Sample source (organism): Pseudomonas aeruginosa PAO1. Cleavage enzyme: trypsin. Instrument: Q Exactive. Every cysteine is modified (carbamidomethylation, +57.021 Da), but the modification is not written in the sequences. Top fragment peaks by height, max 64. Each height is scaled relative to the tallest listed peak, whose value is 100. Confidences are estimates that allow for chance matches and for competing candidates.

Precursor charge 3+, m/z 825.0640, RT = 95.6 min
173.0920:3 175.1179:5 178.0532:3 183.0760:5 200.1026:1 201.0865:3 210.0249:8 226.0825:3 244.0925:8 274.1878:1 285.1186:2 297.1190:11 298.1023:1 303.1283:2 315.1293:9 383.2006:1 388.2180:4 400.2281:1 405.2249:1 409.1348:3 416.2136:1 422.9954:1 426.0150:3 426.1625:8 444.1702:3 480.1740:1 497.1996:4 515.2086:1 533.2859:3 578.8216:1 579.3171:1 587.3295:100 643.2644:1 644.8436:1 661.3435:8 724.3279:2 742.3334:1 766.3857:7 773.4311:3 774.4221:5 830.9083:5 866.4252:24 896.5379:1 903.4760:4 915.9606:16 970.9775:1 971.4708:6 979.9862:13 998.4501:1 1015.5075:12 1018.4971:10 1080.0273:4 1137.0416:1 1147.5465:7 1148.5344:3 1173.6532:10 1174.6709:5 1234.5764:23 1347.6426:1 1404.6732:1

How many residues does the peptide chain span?
Peptide length = 22 residues.

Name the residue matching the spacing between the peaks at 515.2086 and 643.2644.
The gap amounts to 128.0558; the matching residue is glutamine (Q) at residue mass 128.0586.

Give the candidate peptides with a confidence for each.
  EANEAQVAEGADDPRFPLYPQR [99%]

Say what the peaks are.
y_9^2+ = 587.33 | y_15^2+ = 866.43 | y_16^2+ = 915.96 | y_17^2+ = 979.99 | y_18^2+ = 1015.51 | b_3-H2O = 297.12 | y_9 = 1173.65 | b_3 = 315.13 | int NE = 244.09 | b_4-H2O = 426.16 | y_13^2+ = 766.39 | y_17-NH3^2+ = 971.47 | b_2-H2O = 183.08 | y_14^2+ = 830.91 | y_1 = 175.12 | y_7-NH3 = 903.48 | b_5-H2O = 497.20 | y_19^2+ = 1080.03 | b_4 = 444.17 | int NE-H2O = 226.08 | a_2 = 173.09 | y_6 = 773.43 | b_2 = 201.09 | b_7-H2O = 724.33 | b_5 = 515.21 | y_10^2+ = 644.84 | y_20^2+ = 1137.04 | b_6 = 643.26 | b_3-NH3 = 298.10 | y_3 = 400.23 | b_7 = 742.33 | y_9-NH3^2+ = 578.82 | y_3-NH3 = 383.20 | int AQ = 200.10 | y_17-H2O^2+ = 970.98

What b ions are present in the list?
b2, b3, b4, b5, b6 and b7.

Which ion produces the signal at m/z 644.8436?
m/z 644.8436 represents y_10^2+, namely the last 10 residues (DPRFPLYPQR), charge 2+.